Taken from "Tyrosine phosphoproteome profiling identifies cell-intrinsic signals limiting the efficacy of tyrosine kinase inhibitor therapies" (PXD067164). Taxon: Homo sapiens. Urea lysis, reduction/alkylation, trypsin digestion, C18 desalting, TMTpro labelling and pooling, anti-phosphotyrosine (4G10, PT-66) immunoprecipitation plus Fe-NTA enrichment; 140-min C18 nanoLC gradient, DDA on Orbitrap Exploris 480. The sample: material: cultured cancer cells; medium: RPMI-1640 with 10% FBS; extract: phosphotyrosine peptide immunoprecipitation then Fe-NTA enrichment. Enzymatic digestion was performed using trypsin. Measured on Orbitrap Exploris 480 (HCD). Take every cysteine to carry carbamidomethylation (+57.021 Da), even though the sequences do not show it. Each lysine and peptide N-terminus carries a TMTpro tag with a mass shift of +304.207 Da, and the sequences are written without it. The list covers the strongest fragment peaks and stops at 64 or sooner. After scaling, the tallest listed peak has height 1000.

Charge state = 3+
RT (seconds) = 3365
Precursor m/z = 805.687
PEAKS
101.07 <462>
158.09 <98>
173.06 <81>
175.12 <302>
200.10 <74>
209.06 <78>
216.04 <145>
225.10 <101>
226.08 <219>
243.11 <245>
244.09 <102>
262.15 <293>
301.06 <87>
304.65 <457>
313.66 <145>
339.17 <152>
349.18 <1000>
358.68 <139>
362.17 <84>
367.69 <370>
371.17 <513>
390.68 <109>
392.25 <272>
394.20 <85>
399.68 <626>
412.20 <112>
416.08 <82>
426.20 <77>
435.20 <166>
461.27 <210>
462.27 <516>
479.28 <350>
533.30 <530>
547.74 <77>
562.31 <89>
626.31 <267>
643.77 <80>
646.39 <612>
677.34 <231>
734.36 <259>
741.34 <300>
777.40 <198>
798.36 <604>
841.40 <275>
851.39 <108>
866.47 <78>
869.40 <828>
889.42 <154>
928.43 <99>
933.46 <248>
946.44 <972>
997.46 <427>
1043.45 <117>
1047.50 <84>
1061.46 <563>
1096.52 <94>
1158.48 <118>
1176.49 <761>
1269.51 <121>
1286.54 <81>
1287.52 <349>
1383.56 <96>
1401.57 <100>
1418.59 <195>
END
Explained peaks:
mz,ion
175.12,y1
262.15,y2
349.18,y3
462.27,y4
533.30,y5
646.39,y6
889.42,y7
946.44,y8
1061.46,y9
1176.49,y10
1418.59,y12
392.25,b1
479.28,b2
626.31,b3
741.34,b4
798.36,b5
869.40,b6
997.46,b7
158.09,y1-NH3
928.43,y8-H2O
1043.45,y9-H2O
1158.48,y10-H2O
1286.54,y11-H2O
1287.52,y11-NH3
643.77,y11-H2O 2+
1401.57,y12-NH3
461.27,b2-H2O
562.31,b3-CH4SO
677.34,b4-CH4SO
734.36,b5-CH4SO
851.39,b6-H2O
933.46,b7-CH4SO
1047.50,b8-CH4SO
841.40,a6
173.06,internal DG
200.10,internal AQ
243.11,internal QN
244.09,internal QD
301.06,internal GY[Phospho]
416.08,internal DGY[Phospho]
101.07,imm Q
216.04,imm Y(ph)
Top candidate: SSM[Oxidation]DGAQNQDDGY[Phospho]LALSSR (almost certain)
Formula: C88[13C]7H153N26[15N]2O41PS | Calculated monoisotopic mass: 2414.0382 Da | Explained intensity: 76% | Backbone bonds with an ion: 17 of 18 | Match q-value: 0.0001 | Source protein: Neuron navigator 2 (NAV2, Q8IVL1) | Species: Homo sapiens | Order not fixed by the main ion series: N8-Q9